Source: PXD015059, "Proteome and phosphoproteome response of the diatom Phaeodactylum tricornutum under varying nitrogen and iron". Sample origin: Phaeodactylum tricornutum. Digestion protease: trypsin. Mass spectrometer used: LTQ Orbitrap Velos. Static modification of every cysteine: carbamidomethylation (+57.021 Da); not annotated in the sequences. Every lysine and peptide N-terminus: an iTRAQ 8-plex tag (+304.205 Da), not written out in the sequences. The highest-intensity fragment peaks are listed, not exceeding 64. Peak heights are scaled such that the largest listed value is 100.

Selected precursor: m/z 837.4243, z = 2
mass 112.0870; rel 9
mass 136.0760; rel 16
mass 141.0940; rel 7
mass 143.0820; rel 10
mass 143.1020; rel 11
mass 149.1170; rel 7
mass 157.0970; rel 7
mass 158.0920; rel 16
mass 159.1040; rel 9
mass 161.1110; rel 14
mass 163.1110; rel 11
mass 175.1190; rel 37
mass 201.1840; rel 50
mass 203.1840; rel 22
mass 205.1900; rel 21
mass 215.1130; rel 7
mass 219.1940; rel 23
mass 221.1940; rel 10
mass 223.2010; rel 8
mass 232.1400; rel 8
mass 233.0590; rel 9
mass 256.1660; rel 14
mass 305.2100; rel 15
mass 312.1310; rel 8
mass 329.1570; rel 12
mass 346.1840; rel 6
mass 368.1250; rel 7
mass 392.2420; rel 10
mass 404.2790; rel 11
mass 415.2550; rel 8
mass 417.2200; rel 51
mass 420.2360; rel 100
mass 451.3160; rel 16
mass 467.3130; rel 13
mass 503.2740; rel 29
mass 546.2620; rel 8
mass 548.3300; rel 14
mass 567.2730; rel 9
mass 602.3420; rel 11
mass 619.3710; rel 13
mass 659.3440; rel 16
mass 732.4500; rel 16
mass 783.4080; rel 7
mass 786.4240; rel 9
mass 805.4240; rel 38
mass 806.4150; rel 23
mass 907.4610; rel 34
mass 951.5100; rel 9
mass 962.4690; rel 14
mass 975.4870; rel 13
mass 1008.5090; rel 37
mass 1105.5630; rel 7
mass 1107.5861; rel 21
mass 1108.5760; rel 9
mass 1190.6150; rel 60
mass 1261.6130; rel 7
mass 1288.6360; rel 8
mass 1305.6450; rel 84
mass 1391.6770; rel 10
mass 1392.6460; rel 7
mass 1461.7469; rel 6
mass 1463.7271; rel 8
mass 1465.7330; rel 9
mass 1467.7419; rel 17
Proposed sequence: DM[Oxidation]VTTFLEANGR
How sure: confident
Runners-up: none in contention
PTMs: oxidation on M2
Calculated mass: 1672.8397 Da
Error: -3.4 ppm
Intensity explained: 50%
Backbone bonds with an ion: 11 of 11
Protein: magnesium chelatase (CHLH, B5Y3F4)
Protein positions: 1305-1316
Organism: Phaeodactylum tricornutum
Residues whose order the peaks leave open: none
What each peak is: [(112.0870, "immonium R-NH3"), (158.0920, "y1-NH3"), (175.1190, "y1"), (215.1130, "y2-NH3"), (232.1400, "y2"), (305.2100, "cleaved tag"), (329.1570, "y3-NH3"), (346.1840, "y3"), (392.2420, "a1"), (417.2200, "y4"), (420.2360, "b1"), (503.2740, "b2-CH4SO"), (546.2620, "y5"), (567.2730, "b2"), (602.3420, "b3-CH4SO"), (659.3440, "y6"), (805.4240, "prec-CH4SO^2"), (806.4150, "y7"), (907.4610, "y8"), (951.5100, "b6-CH4SO"), (1008.5090, "y9"), (1107.5861, "y10"), (1190.6150, "y11-CH4SO")]